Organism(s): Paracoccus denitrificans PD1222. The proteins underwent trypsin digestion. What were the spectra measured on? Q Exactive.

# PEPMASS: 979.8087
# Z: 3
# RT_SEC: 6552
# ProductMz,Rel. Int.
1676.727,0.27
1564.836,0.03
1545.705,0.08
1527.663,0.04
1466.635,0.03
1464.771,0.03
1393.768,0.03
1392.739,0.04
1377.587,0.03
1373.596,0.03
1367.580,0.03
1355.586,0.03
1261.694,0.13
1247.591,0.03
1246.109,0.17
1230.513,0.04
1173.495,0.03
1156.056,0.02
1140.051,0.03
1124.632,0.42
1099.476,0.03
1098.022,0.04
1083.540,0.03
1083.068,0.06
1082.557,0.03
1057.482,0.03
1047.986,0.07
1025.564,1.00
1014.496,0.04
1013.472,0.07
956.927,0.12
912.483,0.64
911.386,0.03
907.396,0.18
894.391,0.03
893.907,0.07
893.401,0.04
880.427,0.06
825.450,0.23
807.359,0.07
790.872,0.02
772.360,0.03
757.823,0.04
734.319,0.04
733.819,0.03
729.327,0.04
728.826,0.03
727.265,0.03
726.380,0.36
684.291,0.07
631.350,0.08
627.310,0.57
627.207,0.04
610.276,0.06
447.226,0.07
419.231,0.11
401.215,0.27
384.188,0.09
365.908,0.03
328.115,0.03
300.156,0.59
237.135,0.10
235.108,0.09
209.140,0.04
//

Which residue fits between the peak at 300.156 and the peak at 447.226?
Subtraction gives 147.070, which matches the residue mass of phenylalanine (F) (147.068).

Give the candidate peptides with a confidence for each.
ALDFPDDHFDTVTAMHVLSVVPEPER
ID confidence: 0.99

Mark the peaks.
209.140,int. HV-CO
237.135,int. HV
300.156,b3
328.115,int. PDD
384.188,y3-NH3
401.215,y3
419.231,a4
447.226,b4
610.276,y5-NH3
627.310,y5
631.350,y11²⁺
726.380,y6
727.265,int. PDDHFD
728.826,b13-H2O²⁺
729.327,b13-H2O²⁺ isotope
825.450,y7
907.396,b16²⁺
911.386,b8
912.483,y8
956.927,b17²⁺
1013.472,b18²⁺
1025.564,y9
1047.986,b19-H2O²⁺
1082.557,y19²⁺
1083.068,y19²⁺ isotope
1124.632,y10
1140.051,y20²⁺
1156.056,b21²⁺
1173.495,b10
1246.109,y22²⁺
1261.694,y11
1355.586,b12-H2O
1373.596,b12
1392.739,y12
1527.663,b14-H2O
1545.705,b14
1564.836,y14
1676.727,b15

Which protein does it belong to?
Phosphatidyl-N-methylethanolamine N-methyltransferase (Pden_4690, A1BB57), residues 98 to 123.

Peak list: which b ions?
b3, b4, b8, b10, b12, b14, b15, b16, b17, b18 and b21.

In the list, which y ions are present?
y3, y5, y6, y7, y8, y9, y10, y11, y12, y14, y19, y20 and y22.

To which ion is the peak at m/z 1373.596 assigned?
m/z 1373.596 corresponds to b12, i.e. the first 12 residues (ALDFPDDHFDTV), charge 1+.